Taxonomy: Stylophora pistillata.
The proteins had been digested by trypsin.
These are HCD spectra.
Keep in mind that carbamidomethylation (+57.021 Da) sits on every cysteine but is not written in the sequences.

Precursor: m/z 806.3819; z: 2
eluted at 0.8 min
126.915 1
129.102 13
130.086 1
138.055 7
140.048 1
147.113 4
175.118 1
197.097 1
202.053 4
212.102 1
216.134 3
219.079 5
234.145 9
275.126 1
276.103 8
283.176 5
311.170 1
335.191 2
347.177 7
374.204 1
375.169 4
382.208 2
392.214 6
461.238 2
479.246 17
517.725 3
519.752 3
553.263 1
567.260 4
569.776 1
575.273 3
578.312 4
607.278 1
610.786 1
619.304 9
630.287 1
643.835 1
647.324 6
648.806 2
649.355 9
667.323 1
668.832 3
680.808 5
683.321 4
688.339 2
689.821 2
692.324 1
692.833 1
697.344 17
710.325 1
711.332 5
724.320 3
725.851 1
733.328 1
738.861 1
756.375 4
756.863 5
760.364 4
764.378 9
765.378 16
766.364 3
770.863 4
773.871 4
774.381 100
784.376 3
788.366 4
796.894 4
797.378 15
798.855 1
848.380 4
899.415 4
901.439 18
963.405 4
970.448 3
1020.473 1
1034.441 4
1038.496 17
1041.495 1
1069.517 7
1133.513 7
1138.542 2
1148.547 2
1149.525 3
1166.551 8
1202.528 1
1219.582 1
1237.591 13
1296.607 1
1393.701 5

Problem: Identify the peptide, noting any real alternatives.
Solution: AM[+15.9949]GVAQHHDAVSGTSK
P(correct): 99%

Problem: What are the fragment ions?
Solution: 129.102 [y1-H2O+] | 130.086 [y1-NH3+] | 147.113 [y1+] | 212.102 [b3-CH4SO+] | 216.134 [y2-H2O+] | 219.079 [b2+] | 234.145 [y2+] | 275.126 [internal HH] | 276.103 [b3+] | 311.170 [b4-CH4SO+] | 335.191 [y3+] | 347.177 [a4+] | 374.204 [y4-H2O+] | 375.169 [b4+] | 382.208 [b5-CH4SO+] | 392.214 [y4+] | 461.238 [y5-H2O+] | 479.246 [y5+] | 517.725 [b10++] | 519.752 [y10++] | 567.260 [b11++] | 575.273 [y11-NH3++] | 578.312 [y6+] | 610.786 [b12++] | 619.304 [y12++] | 630.287 [b13-H2O++] | 647.324 [b7-CH4SO+] | 649.355 [y7+] | 668.832 [y13++] | 680.808 [b14-H2O++] | 688.339 [y14-H2O++] | 689.821 [b14++] | 697.344 [y14++] | 711.332 [b7+] | 724.320 [b15-H2O++] | 733.328 [b15++] | 738.861 [y15-CH4SO++] | 764.378 [y8+] | 770.863 [y15++] | 774.381 [precursor-CH4SO++] | 797.378 [precursor-H2O++] | 848.380 [b8+] | 899.415 [b9-CH4SO+] | 901.439 [y9+] | 963.405 [b9+] | 970.448 [b10-CH4SO+] | 1020.473 [y10-H2O+] | 1034.441 [b10+] | 1038.496 [y10+] | 1069.517 [b11-CH4SO+] | 1133.513 [b11+] | 1148.547 [y11-H2O+] | 1149.525 [y11-NH3+] | 1166.551 [y11+] | 1202.528 [b12-H2O+] | 1219.582 [y12-H2O+] | 1237.591 [y12+] | 1393.701 [y14+]

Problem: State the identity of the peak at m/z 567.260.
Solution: The signal at m/z 567.260 is annotated b11++: the first 11 residues (AMGVAQHHDAV), charge 2+.